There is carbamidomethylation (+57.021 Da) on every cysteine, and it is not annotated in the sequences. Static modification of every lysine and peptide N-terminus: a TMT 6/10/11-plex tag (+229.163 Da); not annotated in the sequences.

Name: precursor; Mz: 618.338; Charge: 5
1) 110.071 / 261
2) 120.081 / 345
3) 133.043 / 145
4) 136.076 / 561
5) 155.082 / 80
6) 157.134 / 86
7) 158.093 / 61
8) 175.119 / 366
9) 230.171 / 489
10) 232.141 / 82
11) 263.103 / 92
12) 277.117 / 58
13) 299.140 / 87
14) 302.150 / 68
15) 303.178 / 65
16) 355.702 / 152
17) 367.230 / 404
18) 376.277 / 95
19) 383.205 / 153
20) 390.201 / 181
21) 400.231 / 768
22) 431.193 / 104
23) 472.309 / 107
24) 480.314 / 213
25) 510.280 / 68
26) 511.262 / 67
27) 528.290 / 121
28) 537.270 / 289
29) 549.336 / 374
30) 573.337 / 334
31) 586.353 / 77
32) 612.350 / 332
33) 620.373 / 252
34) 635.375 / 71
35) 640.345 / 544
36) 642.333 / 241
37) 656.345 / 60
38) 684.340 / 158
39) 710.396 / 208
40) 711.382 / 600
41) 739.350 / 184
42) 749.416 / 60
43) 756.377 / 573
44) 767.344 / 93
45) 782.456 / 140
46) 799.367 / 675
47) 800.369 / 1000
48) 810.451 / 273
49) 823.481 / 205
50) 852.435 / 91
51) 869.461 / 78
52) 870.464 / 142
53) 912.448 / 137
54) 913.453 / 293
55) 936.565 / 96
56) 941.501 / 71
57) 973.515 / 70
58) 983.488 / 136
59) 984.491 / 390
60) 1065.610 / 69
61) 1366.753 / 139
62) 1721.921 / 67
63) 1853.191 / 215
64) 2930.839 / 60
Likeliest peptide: HLCAVYYNKNPGFEIIHGLLDR
Assignment confidence: 0.99
PTMs: only the fixed ones | Formula: C136[13C]8H221N35[15N]2O36S | Backbone bonds with an ion: 13 of 21 | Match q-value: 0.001 | From protein: Phenylalanine--tRNA ligase beta subunit (FARSB, Q9NSD9) | Taxon: Homo sapiens | Neutral mass: 3086.654 Da | Order taken from the database: Y7-N10, P11-F13, G18-D21
Peak labels: 110.071 imm H; 120.081 imm F; 133.043 imm C(cam); 136.076 imm Y; 158.093 y1-NH3+; 175.119 y1+; 230.171 intact tag; 302.150 int. PGF; 355.702 y6++; 367.230 b1+; 390.201 int. FEI; 431.193 int. PGFE; 480.314 b2+; 573.337 y5+; 586.353 int. NKN; 612.350 a3+; 635.375 int. YNK; 640.345 b3+; 710.396 y6+; 711.382 b4+; 749.416 int. YNKN; 782.456 a5+; 810.451 b5+; 823.481 y7+; 936.565 y8+; 973.515 b6+; 1065.610 y9+; 1366.753 y12+; 1721.921 b10+

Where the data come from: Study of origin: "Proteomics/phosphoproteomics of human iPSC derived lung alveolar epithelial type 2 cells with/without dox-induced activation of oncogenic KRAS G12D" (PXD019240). The sample material stems from Homo sapiens. Recorded for this sample: strain: iPSC line with NKX2-1 GFP and SFTPC tdTomato reporters; material: iPSC-derived alveolar epithelial type 2 cells; genotype: doxycycline-inducible KRAS G12D in AAVS1; extract: whole proteome; tmt mix: doxycycline vs vehicle. Peptides were produced with trypsin as the protease. The instrument was Q Exactive HF-X. Fragment m/z values are singly charged equivalents where a charge could be assigned, and as recorded otherwise.